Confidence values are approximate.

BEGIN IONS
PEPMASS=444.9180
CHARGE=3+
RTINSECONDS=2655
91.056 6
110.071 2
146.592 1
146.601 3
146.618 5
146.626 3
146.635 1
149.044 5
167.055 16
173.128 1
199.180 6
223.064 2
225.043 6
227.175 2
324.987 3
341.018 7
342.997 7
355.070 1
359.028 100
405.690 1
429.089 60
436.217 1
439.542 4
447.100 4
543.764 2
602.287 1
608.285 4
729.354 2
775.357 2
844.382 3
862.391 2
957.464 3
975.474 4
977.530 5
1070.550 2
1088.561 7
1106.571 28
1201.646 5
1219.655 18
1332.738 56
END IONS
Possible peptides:
* ILEGSHRAHSLL (very likely, 90%)
Mods: none
Elemental formula: C58H97N19O17
Intensity explained: 33%
Bond coverage: 5 of 11
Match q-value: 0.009
Protein match: Phosphatase and actin regulator 4 (PHACTR4, Q8IZ21)
Residues: 434-445
Species: Homo sapiens
Neutral mass: 1331.732 Da
Residues the ladder does not order: G4-S10
Peak annotations:
H immonium	110.071
a(2)+	199.180
b(2)+	227.175
y(9)+	977.530
b(10)-H2O+	1070.550
b(10)+	1088.561
y(10)+	1106.571
b(11)+	1201.646
y(11)+	1219.655
p+	1332.738

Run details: Sampled organism(s): Homo sapiens. Sample conditions: run type: fraction series; strain: SK-N-MC expressing HLA-A*02:01; material: cells; health: Ewing sarcoma; treatment: untreated; extract: HLA class I peptides (bb7.2 immunoprecipitation); fraction: 10. Undigested sample; no protease applied. The spectra were recorded on Orbitrap Fusion.